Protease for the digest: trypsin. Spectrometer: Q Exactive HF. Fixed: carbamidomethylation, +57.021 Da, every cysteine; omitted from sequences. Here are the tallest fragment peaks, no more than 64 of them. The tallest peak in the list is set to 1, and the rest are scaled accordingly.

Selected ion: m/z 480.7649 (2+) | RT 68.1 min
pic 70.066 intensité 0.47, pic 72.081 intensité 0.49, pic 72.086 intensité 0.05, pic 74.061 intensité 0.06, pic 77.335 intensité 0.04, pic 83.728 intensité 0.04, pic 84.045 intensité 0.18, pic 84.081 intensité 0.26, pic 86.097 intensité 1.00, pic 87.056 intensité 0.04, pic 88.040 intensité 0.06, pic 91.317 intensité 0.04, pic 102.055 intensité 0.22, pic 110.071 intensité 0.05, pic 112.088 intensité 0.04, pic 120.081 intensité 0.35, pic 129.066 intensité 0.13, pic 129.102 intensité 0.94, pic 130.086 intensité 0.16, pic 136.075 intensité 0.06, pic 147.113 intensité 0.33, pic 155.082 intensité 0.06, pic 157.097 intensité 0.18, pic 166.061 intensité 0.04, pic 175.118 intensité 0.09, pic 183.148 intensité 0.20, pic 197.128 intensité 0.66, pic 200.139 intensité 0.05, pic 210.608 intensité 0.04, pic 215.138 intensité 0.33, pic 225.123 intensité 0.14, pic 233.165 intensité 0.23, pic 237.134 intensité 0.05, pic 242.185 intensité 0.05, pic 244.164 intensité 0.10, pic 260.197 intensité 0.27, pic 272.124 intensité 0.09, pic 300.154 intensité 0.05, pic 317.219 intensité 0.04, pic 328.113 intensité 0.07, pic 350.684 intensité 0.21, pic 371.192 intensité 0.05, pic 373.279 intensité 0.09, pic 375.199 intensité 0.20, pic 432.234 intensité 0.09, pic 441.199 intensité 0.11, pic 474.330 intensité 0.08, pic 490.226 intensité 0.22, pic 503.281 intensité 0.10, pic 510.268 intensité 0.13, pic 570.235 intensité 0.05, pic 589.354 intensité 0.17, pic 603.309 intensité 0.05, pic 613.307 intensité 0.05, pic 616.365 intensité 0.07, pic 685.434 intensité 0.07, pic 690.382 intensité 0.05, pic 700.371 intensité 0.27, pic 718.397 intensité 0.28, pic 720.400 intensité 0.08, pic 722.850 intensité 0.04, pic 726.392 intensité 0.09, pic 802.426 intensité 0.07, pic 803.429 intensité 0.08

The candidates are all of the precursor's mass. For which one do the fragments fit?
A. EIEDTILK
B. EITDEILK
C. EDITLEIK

Answer: A
Matched b and y ions per candidate: 6 for A, 4 for B and 2 for C.

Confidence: confident
Annotation: 74.06 T immonium; 84.05 E-H2O immonium; 84.08 K-NH3 immonium; 86.10 L/I immonium; 88.04 D immonium; 102.06 a1; 129.10 y1-H2O; 130.09 y1-NH3; 147.11 y1; 215.14 a2; 225.12 b2-H2O; 242.19 y2-H2O; 260.20 y2; 373.28 y3; 474.33 y4; 570.24 b5-H2O; 589.35 y5; 718.40 y6
Likely interfering peptide: GVDALADAVK, 2+, precursor 479.76. Ions: 157.10 b2; 272.12 b3; 317.22 y3; 503.28 y5; 616.37 y6; 802.43 y8